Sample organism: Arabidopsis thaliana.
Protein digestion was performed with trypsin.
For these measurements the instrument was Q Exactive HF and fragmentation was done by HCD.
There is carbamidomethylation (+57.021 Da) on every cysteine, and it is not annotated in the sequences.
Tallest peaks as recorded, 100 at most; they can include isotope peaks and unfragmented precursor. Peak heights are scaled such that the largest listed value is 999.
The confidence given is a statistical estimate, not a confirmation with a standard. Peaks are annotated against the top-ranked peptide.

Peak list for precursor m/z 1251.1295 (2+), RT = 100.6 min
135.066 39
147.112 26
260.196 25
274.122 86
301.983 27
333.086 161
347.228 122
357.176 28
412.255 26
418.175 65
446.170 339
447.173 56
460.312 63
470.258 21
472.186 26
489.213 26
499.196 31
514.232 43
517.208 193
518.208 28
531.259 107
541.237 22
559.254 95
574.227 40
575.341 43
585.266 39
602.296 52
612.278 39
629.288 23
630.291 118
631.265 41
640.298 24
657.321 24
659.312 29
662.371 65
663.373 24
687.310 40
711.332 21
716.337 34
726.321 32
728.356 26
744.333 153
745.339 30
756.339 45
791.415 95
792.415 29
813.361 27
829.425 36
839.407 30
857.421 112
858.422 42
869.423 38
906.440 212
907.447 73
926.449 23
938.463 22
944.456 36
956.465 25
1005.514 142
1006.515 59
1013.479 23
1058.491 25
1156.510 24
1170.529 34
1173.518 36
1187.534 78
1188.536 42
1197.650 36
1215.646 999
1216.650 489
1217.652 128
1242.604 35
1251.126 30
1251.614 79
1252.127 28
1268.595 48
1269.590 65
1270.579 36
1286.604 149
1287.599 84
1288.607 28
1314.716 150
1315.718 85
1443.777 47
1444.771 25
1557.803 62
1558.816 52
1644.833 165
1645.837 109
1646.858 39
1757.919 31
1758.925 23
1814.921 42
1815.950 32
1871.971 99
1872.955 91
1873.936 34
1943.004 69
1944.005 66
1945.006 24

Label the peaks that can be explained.
147.112: y1
260.196: y2
347.228: y3
460.312: y4
575.341: y5
662.371: y6
791.415: y7
906.440: y8
1005.514: y9
1215.646: y11
1314.716: y12
1557.803: y14
1644.833: y15
1757.919: y16
1814.921: y17
1871.971: y18
1943.004: y19
274.122: b2
446.170: b4
559.254: b5
630.291: b6
687.310: b7
744.333: b8
857.421: b9
944.456: b10
1058.491: b11
1187.534: b12
1286.604: b13
1197.650: y11-H2O
541.237: b5-H2O
612.278: b6-H2O
726.321: b8-H2O
839.407: b9-H2O
926.449: b10-H2O
1268.595: b13-H2O
1269.590: b13-NH3
418.175: a4
531.259: a5
602.296: a6
716.337: a8
829.425: a9
1242.604: precursor-NH3++
1251.126: precursor++
333.086: CGD internal
357.176: GDIA internal
447.173: b4 isotope
663.373: y6 isotope
745.339: b8 isotope
792.415: y7 isotope
858.422: b9 isotope
907.447: y8 isotope
1006.515: y9 isotope
1188.536: b12 isotope
1216.650: y11 isotope
1217.652: y11 2nd isotope
1287.599: b13 isotope
1288.607: b13 2nd isotope
1315.718: y12 isotope
1558.816: y14 isotope
1645.837: y15 isotope
1758.925: y16 isotope
1944.005: y19 isotope
1945.006: y19 2nd isotope

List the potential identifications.
ICGDIAGGLSNEVPIVDESDLSLK
Certainty: 99%